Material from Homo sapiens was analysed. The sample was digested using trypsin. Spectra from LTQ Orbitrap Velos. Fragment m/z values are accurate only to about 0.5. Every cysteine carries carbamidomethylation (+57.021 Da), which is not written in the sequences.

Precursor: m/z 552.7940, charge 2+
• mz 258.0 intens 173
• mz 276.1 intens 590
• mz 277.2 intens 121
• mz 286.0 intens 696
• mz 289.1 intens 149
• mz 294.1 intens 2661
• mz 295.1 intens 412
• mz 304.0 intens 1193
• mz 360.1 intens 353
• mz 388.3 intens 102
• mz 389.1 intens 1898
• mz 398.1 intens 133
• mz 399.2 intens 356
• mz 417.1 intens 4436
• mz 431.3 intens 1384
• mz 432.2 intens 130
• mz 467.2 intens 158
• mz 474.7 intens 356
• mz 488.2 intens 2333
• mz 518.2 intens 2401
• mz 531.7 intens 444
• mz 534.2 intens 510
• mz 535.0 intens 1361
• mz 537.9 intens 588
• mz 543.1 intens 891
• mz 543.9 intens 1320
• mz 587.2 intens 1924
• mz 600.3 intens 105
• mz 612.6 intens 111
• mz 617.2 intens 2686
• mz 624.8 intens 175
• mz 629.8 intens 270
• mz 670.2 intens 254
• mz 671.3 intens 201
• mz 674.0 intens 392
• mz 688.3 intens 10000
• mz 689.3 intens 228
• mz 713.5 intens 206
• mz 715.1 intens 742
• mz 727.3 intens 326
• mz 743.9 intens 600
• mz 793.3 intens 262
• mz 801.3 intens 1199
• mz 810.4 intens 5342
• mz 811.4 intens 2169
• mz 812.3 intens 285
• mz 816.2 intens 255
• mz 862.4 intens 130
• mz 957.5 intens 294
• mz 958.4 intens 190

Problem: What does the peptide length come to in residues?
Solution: 10 amino acid residues.

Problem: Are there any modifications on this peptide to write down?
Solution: Yes, this peptide has acetylation on the N-terminus.

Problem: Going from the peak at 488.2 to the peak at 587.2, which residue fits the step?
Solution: The match is valine (V): gap 99.0, residue mass 99.1.

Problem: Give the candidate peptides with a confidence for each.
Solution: [Acetyl]-NFIAVSAANR (very likely, 90%)

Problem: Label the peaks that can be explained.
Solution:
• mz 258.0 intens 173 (?)
• mz 276.1 intens 590 (a_2)
• mz 277.2 intens 121 (?)
• mz 286.0 intens 696 (b_2-H2O)
• mz 289.1 intens 149 (?)
• mz 294.1 intens 2661 (?)
• mz 295.1 intens 412 (?)
• mz 304.0 intens 1193 (b_2)
• mz 360.1 intens 353 (y_3)
• mz 388.3 intens 102 (?)
• mz 389.1 intens 1898 (a_3)
• mz 398.1 intens 133 (?)
• mz 399.2 intens 356 (b_3-H2O)
• mz 417.1 intens 4436 (b_3)
• mz 431.3 intens 1384 (y_4)
• mz 432.2 intens 130 (y_4 13C)
• mz 467.2 intens 158 (?)
• mz 474.7 intens 356 (y_9(2+))
• mz 488.2 intens 2333 (b_4)
• mz 518.2 intens 2401 (y_5)
• mz 531.7 intens 444 (?)
• mz 534.2 intens 510 (?)
• mz 535.0 intens 1361 (?)
• mz 537.9 intens 588 (?)
• mz 543.1 intens 891 (?)
• mz 543.9 intens 1320 (precursor-H2O(2+))
• mz 587.2 intens 1924 (b_5)
• mz 600.3 intens 105 (?)
• mz 612.6 intens 111 (?)
• mz 617.2 intens 2686 (y_6)
• mz 624.8 intens 175 (?)
• mz 629.8 intens 270 (?)
• mz 670.2 intens 254 (?)
• mz 671.3 intens 201 (?)
• mz 674.0 intens 392 (?)
• mz 688.3 intens 10000 (y_7)
• mz 689.3 intens 228 (y_7 13C)
• mz 713.5 intens 206 (?)
• mz 715.1 intens 742 (?)
• mz 727.3 intens 326 (b_7-H2O)
• mz 743.9 intens 600 (?)
• mz 793.3 intens 262 (?)
• mz 801.3 intens 1199 (y_8)
• mz 810.4 intens 5342 (?)
• mz 811.4 intens 2169 (?)
• mz 812.3 intens 285 (?)
• mz 816.2 intens 255 (b_8)
• mz 862.4 intens 130 (?)
• mz 957.5 intens 294 (?)
• mz 958.4 intens 190 (?)

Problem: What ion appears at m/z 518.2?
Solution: Assignment for m/z 518.2: y_5, i.e. the last 5 residues (SAANR), charge 1+.

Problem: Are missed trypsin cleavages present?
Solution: The peptide contains none.

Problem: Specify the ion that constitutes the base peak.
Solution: mz=688.3; ion=y_7; description=the last 7 residues (AVSAANR), charge 1+